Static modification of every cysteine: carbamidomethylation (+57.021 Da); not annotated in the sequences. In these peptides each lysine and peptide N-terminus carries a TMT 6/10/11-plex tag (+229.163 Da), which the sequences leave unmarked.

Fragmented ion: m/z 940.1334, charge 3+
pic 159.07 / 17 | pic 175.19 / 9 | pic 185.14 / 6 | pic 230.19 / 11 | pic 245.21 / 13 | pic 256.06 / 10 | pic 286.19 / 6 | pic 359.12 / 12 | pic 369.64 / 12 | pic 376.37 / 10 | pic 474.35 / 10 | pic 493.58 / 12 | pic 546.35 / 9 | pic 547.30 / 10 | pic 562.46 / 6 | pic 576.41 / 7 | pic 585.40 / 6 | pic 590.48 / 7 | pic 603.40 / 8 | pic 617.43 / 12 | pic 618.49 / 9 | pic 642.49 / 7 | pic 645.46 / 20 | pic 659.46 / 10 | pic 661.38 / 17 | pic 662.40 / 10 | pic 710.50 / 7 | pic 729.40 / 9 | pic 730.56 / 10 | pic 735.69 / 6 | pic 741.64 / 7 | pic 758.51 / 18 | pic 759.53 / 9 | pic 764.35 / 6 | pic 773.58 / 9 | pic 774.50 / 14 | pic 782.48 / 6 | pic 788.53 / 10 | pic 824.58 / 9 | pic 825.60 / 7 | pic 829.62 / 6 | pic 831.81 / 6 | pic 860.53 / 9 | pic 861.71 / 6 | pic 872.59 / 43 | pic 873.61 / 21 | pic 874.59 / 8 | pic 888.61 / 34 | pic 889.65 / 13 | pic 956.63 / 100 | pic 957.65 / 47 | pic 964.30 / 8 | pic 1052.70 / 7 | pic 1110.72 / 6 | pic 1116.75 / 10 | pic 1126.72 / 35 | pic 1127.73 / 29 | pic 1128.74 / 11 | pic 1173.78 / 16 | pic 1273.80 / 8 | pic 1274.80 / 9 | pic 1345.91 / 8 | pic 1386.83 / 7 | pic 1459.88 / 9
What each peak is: y1 +R 175.19, y4 +AVE 474.35, y6 +NA 659.46, y7 +E 788.53, y9 +PA 956.63, y11 +GL 1126.72, y12 +F 1273.80, y14 +DA 1459.88, y14++ 730.56, b3 +GM(+15.99)Q 562.46, b4 +V 661.38, b5 +I 774.50, b6 +N 888.61, b7++ +P 493.58, b8 +M 1116.75, b9 +G 1173.78, b12++ +WDA 773.58, y2-H2O 286.19, y6-NH3 642.49, y10-NH3 1052.70, W immonium 159.07, b4 isotope 662.40, b6 isotope 889.65, y9 isotope 957.65, y11 isotope 1127.73
Putative peptide: GM(+15.99)QVINPMGWDAFGLPAENAAVER
Assignment confidence: 0.65
Also possible: GMQVINPM(+15.99)GWDAFGLPAENAAVER (0.35)
Protein: Leucine--tRNA ligase, mitochondrial (LARS2, Q15031)
Position in protein: 119-142
Organism: Homo sapiens

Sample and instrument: Sample from Homo sapiens. Protein cleavage by trypsin. Note that the data were acquired on Orbitrap Fusion with HCD fragmentation. Low-resolution MS/MS; allow 0.5 m/z on fragment masses.